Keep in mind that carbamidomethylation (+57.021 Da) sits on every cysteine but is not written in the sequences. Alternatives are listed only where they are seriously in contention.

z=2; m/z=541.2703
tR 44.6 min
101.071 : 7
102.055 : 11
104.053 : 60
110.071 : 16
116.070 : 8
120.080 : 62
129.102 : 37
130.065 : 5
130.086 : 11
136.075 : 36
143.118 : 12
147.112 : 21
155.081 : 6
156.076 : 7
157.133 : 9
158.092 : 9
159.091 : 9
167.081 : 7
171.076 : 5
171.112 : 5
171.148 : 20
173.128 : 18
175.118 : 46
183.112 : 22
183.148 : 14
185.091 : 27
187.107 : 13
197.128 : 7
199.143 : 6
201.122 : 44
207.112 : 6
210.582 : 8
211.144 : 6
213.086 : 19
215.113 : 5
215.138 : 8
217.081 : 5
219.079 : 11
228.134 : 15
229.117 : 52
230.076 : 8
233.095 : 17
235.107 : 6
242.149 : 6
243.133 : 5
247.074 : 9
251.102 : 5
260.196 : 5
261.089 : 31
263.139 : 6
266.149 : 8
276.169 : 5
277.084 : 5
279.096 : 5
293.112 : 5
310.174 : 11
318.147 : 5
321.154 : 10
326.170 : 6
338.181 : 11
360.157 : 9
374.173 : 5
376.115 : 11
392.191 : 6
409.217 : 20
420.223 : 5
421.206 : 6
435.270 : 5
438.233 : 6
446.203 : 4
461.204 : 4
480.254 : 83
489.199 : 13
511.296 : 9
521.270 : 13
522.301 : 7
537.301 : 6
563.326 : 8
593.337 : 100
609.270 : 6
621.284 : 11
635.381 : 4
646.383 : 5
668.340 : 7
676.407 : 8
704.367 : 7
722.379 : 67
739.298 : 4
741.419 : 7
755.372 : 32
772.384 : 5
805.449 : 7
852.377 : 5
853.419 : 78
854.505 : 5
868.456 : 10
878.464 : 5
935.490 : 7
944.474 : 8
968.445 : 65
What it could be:
#1 LDMEIAAYR - secure, 99%
Mods: none
Theoretical neutral mass: 1080.5274 Da
Precursor error: -1.2 ppm
Share of listed intensity explained: 55%
Protein: Lamin-A-like isoform X2 (LOC116306100, A0A6P8IXY5)
Protein positions: 377-385
Residues the ladder does not order: none
Fragment ions: 175.118 -> y1+; 338.181 -> y2+; 409.217 -> y3+; 480.254 -> y4+; 593.337 -> y5+; 722.379 -> y6+; 853.419 -> y7+; 968.445 -> y8+; 229.117 -> b2+; 360.157 -> b3+; 489.199 -> b4+; 158.092 -> y1-NH3+; 321.154 -> y2-NH3+; 392.191 -> y3-NH3+; 704.367 -> y6-H2O+; 201.122 -> a2+; 461.204 -> a4+; 207.112 -> internal AY-CO; 215.138 -> internal EI-CO; 219.079 -> internal DM-CO; 233.095 -> internal ME-CO; 235.107 -> internal AY; 243.133 -> internal EI; 247.074 -> internal DM; 261.089 -> internal ME; 374.173 -> internal MEI; 376.115 -> internal DME; 102.055 -> imm. E; 104.053 -> imm. M; 136.075 -> imm. Y

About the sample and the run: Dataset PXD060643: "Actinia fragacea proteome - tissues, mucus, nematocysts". Species: Actinia fragacea. Sample conditions: extract: SDT buffer protein extract, trypsin digest. The digest was prepared with trypsin. The mass spectrometer was Q Exactive HF.